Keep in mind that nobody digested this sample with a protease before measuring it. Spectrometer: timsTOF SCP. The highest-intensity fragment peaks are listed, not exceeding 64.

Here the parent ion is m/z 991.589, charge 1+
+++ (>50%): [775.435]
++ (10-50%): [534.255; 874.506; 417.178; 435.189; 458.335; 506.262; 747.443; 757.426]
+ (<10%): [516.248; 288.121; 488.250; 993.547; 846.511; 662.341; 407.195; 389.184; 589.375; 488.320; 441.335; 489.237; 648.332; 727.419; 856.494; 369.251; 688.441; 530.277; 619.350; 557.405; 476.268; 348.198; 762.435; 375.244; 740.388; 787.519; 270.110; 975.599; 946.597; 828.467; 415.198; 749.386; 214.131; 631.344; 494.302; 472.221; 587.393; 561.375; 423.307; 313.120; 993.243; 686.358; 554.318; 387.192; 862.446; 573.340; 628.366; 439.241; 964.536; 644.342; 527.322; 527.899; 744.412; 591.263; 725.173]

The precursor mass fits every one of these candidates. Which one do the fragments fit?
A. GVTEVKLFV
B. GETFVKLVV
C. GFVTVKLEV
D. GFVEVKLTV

Result: B, GETFVKLVV. b and y ions matched in the spectrum: 3 for A, 7 for B, 5 for C and 3 for D.

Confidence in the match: very high, 99%
Explained peaks: y4 at 458.335 | y5 at 557.405 | b3 at 288.121 | b4 at 435.189 | b5 at 534.255 | b7 at 775.435 | b8 at 874.506 | y7-H2O at 787.519 | b4-H2O at 417.178 | b5-H2O at 516.248 | b6-H2O at 644.342 | b7-H2O at 757.426 | b8-H2O at 856.494 | a4 at 407.195 | a5 at 506.262 | a7 at 747.443 | a8 at 846.511 | int TFV at 348.198 | int FVK at 375.244 | int FVKL at 488.320